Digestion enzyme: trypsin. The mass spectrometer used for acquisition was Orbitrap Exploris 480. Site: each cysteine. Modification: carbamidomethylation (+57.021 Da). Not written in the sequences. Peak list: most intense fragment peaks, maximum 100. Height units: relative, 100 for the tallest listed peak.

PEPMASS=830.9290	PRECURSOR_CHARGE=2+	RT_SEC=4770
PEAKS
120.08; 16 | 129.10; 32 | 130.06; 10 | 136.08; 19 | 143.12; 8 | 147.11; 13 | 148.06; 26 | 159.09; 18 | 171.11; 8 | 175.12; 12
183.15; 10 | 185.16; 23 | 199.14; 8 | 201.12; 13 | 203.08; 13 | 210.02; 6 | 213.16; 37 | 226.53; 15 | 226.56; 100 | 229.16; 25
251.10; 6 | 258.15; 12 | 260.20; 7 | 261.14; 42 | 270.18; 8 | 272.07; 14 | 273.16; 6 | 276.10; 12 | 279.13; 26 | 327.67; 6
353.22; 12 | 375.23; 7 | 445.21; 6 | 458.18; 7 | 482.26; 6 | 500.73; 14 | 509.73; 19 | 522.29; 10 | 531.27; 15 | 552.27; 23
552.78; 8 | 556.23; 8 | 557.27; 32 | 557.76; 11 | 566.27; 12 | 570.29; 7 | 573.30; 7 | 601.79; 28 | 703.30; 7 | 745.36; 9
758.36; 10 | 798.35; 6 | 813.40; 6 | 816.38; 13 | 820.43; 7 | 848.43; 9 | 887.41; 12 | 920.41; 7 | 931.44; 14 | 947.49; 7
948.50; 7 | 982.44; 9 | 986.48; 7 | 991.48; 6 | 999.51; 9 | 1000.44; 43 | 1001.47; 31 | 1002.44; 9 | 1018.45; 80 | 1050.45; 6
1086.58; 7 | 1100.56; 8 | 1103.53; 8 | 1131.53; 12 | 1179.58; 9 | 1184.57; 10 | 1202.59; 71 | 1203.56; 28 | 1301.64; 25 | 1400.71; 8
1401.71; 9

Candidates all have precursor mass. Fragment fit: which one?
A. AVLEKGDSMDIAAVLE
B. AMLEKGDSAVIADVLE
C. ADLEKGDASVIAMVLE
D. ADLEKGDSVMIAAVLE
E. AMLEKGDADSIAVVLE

Answer E: AMLEKGDADSIAVVLE. Tally of matched b and y ions: 6 for A, 8 for B, 6 for C, 5 for D and 13 for E.

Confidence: very strong, 99%
Labelled peaks: {"y1": 148.06, "b2": 203.08, "y2": 261.14, "int(AVV)": 270.18, "b4": 445.21, "b10-18^2": 500.73, "b10^2": 509.73, "b11-18^2": 557.27, "b11-17^2": 557.76, "b11^2": 566.27, "b5": 573.30, "b12^2": 601.79, "b7": 745.36, "b10-18": 1000.44, "b10": 1018.45, "b11": 1131.53, "b12-18": 1184.57, "b13": 1301.64, "b14": 1400.71, "b14 iso1": 1401.71}